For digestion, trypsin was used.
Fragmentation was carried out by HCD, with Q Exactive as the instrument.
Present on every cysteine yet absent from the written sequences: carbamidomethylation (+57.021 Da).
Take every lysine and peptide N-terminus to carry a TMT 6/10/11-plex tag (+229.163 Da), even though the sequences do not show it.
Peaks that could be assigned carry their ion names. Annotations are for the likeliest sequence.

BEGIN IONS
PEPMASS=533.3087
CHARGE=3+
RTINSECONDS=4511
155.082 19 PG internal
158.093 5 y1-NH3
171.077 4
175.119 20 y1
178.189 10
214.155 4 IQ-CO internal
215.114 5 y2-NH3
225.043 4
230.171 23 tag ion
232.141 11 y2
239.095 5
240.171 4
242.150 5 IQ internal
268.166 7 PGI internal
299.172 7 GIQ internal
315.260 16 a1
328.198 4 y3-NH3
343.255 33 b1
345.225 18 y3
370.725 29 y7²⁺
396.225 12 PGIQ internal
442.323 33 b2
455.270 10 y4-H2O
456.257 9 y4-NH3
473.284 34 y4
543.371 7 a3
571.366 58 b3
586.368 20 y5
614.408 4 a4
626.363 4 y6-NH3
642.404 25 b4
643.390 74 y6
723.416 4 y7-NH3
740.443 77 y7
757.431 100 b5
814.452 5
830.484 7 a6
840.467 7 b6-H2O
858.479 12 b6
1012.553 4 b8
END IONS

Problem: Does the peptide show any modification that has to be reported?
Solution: No reportable modification.

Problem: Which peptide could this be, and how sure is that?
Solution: IVEADTPGIQIGR
Certainty: 0.99
Competing matches: n/a

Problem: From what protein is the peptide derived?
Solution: Medium-chain specific acyl-CoA dehydrogenase, mitochondrial (ACADM, P11310), residues 223 to 235.

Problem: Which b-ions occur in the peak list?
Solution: b1, b2, b3, b4, b5, b6 and b8.

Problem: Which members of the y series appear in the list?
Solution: y1, y2, y3, y4, y5, y6 and y7.